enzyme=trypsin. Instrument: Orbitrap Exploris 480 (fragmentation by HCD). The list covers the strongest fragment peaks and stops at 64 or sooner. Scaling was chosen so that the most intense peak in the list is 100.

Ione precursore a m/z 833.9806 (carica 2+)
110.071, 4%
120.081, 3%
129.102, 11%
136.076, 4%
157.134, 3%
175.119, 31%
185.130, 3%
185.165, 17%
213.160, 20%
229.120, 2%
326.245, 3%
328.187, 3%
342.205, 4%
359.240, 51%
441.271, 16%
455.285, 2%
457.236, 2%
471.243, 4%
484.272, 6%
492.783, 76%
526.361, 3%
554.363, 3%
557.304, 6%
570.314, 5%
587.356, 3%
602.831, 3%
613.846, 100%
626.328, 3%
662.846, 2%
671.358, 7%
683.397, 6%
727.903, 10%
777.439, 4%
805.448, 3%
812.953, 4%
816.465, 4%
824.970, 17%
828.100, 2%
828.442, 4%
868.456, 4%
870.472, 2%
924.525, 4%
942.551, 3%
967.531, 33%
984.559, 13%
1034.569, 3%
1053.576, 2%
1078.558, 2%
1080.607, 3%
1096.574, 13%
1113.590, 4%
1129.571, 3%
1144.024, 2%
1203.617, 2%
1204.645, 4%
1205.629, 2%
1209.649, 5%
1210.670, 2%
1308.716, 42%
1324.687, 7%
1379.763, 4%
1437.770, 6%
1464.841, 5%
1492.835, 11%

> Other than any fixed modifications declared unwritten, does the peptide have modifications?
No, none to report.

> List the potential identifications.
LVLDIEPGSRLDAIR
Assignment confidence: firm, 99%

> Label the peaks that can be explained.
internal AI-CO 157.134; y1 175.119; internal AI 185.130; a2 185.165; b2 213.160; internal LD 229.120; b3 326.245; internal VLD 328.187; internal LDI 342.205; y3 359.240; b4 441.271; y4-NH3 457.236; internal LDIE 471.243; y9-NH3²⁺ 484.272; y9²⁺ 492.783; y10²⁺ 557.304; y5 587.356; y11²⁺ 613.846; internal PGSRLD 626.328; y12-NH3²⁺ 662.846; y12²⁺ 671.358; b6 683.397; y13²⁺ 727.903; y14²⁺ 777.439; parent-H2O²⁺ 824.970; y8-NH3 870.472; y9-NH3 967.531; y9 984.559; b10 1080.607; y10-NH3 1096.574; y11-NH3 1209.649; b12 1308.716; y12-NH3 1324.687; b13 1379.763; y13-NH3 1437.770; a14 1464.841; b14 1492.835

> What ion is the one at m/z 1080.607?
m/z 1080.607 represents b10, namely the first 10 residues (LVLDIEPGSR), charge 1+.

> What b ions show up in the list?
b2, b3, b4, b6, b10, b12, b13 and b14.